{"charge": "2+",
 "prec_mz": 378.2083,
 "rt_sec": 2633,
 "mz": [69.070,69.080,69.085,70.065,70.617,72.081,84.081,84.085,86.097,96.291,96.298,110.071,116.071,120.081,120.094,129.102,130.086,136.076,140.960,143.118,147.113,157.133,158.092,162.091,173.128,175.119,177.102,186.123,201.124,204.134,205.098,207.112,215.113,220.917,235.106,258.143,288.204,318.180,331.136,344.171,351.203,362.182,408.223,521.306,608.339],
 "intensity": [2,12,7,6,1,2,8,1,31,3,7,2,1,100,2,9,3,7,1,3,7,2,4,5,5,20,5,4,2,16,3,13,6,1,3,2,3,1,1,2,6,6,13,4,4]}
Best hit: FSIGFGK
Reliability: 0.99
Close rivals: none
Formula: C37H54N8O9; Calculated mass: 754.4014 Da; Error: +0.9 ppm; Intensity explained: 69%; Bonds covered: 6 of 6; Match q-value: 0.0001; Source protein: Regulator of sigma E protease (rseP, P0AEH2); Organism: Escherichia coli; Order not shown by the fragments: none
Annotated peaks: 120.081 imm F, 86.097 imm L/I, 204.134 y2, 408.223 y4, 207.112 a2, 129.102 y1-H2O, 84.081 imm K-NH3, 147.113 y1, 351.203 y3, 177.102 internal GF-CO, 173.128 internal SI-CO, 186.123 y2-H2O, 521.306 y5, 608.339 y6, 235.106 b2, 130.086 y1-NH3, 205.098 internal GF, 201.124 internal SI, 258.143 internal SIG, 318.180 internal IGF

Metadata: Species sampled: Escherichia coli. Proteins were subjected to digestion with trypsin. These are HCD spectra acquired on Q Exactive.